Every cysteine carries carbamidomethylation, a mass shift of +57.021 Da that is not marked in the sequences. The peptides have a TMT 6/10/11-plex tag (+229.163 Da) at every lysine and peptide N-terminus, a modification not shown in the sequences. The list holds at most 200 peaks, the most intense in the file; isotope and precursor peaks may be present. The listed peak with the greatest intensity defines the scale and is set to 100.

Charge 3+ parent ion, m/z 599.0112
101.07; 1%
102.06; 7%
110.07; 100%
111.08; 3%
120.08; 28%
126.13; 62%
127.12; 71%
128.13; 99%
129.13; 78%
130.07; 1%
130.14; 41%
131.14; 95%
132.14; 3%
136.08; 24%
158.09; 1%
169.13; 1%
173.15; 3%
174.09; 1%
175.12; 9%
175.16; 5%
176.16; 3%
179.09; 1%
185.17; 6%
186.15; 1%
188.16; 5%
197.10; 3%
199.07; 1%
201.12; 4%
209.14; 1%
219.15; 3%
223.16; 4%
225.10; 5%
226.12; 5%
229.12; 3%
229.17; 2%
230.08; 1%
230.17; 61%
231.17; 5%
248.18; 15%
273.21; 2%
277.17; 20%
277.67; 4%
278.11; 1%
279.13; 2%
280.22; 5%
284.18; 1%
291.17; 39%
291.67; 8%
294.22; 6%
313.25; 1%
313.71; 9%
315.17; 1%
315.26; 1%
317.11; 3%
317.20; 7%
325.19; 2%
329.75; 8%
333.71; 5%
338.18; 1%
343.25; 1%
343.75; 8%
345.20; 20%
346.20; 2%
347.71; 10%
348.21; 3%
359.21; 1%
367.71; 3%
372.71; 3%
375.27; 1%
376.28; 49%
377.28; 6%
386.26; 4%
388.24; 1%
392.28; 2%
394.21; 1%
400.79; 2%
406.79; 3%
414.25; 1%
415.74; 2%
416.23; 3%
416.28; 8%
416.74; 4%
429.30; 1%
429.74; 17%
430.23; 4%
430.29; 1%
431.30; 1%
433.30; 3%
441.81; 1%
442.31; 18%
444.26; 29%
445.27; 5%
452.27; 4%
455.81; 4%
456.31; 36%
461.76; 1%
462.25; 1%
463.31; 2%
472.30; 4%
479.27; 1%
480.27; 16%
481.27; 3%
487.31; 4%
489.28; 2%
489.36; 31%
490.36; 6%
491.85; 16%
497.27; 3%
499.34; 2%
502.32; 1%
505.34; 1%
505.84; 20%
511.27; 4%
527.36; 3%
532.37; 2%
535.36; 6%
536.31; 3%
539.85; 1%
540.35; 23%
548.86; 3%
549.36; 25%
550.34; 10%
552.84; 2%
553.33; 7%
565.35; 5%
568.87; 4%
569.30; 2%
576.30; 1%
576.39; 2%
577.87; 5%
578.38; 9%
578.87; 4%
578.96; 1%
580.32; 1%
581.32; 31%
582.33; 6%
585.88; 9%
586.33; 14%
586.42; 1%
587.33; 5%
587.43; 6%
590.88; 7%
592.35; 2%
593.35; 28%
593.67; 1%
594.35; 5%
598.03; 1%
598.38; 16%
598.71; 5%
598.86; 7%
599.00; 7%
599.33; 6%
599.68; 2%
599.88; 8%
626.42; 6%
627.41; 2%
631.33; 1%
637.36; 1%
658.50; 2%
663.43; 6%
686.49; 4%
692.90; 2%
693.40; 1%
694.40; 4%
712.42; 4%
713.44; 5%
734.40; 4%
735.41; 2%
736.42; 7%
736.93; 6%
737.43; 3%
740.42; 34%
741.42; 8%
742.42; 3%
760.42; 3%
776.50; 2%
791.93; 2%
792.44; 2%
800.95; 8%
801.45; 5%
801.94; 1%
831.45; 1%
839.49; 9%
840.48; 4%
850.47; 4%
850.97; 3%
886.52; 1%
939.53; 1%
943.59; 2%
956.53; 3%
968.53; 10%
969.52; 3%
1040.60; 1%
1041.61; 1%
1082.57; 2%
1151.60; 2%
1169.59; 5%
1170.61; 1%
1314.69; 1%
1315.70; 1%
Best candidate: SYIFVENSHIK
How sure: high, 99%
Molecular formula: C78[13C]8H133N17[15N]2O22
Mass error: +2.0 ppm
Bond coverage: 10 of 10
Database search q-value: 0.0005
Source protein: Pregnancy zone protein-like (PZP, A0ABI7YCX2)
Position in protein: 1061-1071
Taxon: Felis catus
Measured neutral mass: 1794.012 Da
Order not shown by the fragments: none
Marked peaks:
immonium E: 102.06
immonium H: 110.07
immonium H+i: 111.08
immonium F: 120.08
reporter ion: 126.13
reporter ion: 127.12
reporter ion: 128.13
reporter ion: 129.13
reporter ion: 130.14
reporter ion: 131.14
reporter ion+i: 132.14
immonium Y: 136.08
whole tag: 230.17
whole tag+i: 231.17
y3²⁺: 313.71
b1: 317.20
int. SHI: 338.18
y1: 376.28
y1+i: 377.28
y5²⁺: 414.25
a2: 452.27
b2-H2O: 462.25
b2: 480.27
b2+i: 481.27
y2: 489.36
y2+i: 490.36
a3: 565.35
b3: 593.35
b3+i: 594.35
y3: 626.42
a4: 712.42
b4: 740.42
b4+i: 741.42
b4+2i: 742.42
b5: 839.49
y6: 956.53
b6: 968.53
b7: 1082.57
b8-H2O: 1151.60

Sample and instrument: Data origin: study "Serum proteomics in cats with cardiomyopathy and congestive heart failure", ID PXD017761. Derived from Felis catus. Conditions of this sample: material: serum. Cleaved with trypsin. Acquired on Q Exactive.